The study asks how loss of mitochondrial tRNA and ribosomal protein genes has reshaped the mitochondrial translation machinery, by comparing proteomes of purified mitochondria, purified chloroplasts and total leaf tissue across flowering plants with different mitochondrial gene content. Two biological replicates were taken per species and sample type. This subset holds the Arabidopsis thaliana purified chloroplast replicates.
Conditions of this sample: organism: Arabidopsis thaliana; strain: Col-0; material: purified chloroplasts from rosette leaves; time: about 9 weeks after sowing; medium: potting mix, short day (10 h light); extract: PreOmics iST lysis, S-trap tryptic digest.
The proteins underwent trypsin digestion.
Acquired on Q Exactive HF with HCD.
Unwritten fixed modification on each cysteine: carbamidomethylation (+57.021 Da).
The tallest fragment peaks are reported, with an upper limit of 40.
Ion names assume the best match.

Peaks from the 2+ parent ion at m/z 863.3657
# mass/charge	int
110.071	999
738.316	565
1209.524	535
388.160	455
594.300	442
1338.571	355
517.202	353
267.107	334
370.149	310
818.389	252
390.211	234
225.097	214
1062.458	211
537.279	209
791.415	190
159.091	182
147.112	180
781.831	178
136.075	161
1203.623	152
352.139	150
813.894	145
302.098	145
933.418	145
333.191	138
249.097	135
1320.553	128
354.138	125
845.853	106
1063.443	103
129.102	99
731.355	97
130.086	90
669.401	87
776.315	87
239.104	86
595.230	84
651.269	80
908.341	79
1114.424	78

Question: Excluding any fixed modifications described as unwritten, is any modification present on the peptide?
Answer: No, there is none to report.

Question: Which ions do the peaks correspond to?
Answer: 110.071 -> imm H, 129.102 -> y1-H2O, 130.086 -> y1-NH3, 136.075 -> imm Y, 147.112 -> y1, 159.091 -> imm W, 225.097 -> internal SH, 249.097 -> internal HE-H2O, 267.107 -> internal HE, 333.191 -> y2, 354.138 -> internal SHE, 370.149 -> b3-H2O, 388.160 -> b3, 390.211 -> y3, 517.202 -> b4, 537.279 -> y4, 594.300 -> y5, 595.230 -> b10(2+), 731.355 -> y6, 738.316 -> y12(2+), 781.831 -> y13(2+), 818.389 -> y7, 908.341 -> b7, 933.418 -> y8, 1062.458 -> y9, 1114.424 -> b9-H2O, 1209.524 -> y10, 1320.553 -> y11-H2O, 1338.571 -> y11

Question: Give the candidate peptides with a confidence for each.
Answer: YSHEFEDSHGFGWK (confidence 99%)

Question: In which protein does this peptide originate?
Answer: Glutathione reductase, chloroplastic (EMB2360, P42770, Arabidopsis thaliana), residues 152 to 165 (not unique: other genes encoding it, 2).

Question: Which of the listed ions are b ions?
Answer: b3, b4, b7 and b10.